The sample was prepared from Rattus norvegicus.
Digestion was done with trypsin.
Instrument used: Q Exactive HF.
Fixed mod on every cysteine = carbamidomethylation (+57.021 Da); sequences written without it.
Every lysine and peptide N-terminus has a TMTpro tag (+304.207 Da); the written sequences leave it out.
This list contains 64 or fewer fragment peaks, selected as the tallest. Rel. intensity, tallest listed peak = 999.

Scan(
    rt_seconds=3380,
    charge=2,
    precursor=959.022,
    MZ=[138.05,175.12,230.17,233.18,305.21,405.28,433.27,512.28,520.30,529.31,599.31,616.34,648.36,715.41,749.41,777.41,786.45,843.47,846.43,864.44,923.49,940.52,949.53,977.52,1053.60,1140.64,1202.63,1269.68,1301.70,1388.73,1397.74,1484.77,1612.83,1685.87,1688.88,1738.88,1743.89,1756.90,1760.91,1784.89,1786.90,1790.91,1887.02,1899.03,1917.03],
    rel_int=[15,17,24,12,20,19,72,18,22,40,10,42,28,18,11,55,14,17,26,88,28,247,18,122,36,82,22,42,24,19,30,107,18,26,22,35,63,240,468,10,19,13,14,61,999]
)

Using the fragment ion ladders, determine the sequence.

A precursor at m/z 959.022 with charge 2+ means a neutral mass of 1916.029 Da.

y-ion ladder, read starting at the C-terminus, from H2O plus a proton (19.018):
y1 175.12: +156.10 = R
y? 529.31: +354.19 = a gap, left open
y? 616.34: +87.03 = S
y? 715.41: +99.07 = V
y? 786.45: +71.04 = A
y? 843.47: +57.02 = G
y? 940.52: +97.05 = P
y? 1053.60: +113.08 = L/I
y? 1140.64: +87.04 = S
y? 1269.68: +129.04 = E
y? 1397.74: +128.06 = Q
y? 1484.77: +87.03 = S
How far from the last y ion to MH+? 432.27 = Q with the terminal +304.21

b ladder, starting at 1.007 for a proton, read from the N-terminus:
b1 433.27: +432.26 = Q with the terminal +304.21
b2 520.30: +87.03 = S
b3 648.36: +128.06 = Q
b4 777.41: +129.05 = E
b5 864.44: +87.03 = S
b6 977.52: +113.08 = L/I
b? 1202.63: +225.11 = maybe P + Q; order not shown
b? 1301.70: +99.07 = V
b? 1388.73: +87.03 = S

That gives QSQESLPGAVS<gap 354.19>R; these steps do not settle the rest. Read L as L or I.

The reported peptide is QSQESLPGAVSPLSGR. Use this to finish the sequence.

354.19: PLSG, 354.190 by calculation
The peptide's calculated mass is 1916.029 Da.

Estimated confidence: 99%
Ions assigned: 175.12 y1; 305.21 intact tag; 405.28 a1; 433.27 b1; 512.28 y5-NH3; 520.30 b2; 529.31 y5; 599.31 y6-NH3; 616.34 y6; 648.36 b3; 715.41 y7; 749.41 a4; 777.41 b4; 786.45 y8; 843.47 y9; 846.43 b5-H2O; 864.44 b5; 923.49 y10-NH3; 940.52 y10; 949.53 a6; 977.52 b6; 1053.60 y11; 1140.64 y12; 1202.63 b9; 1269.68 y13; 1301.70 b10; 1388.73 b11; 1397.74 y14; 1484.77 y15; 1917.03 prec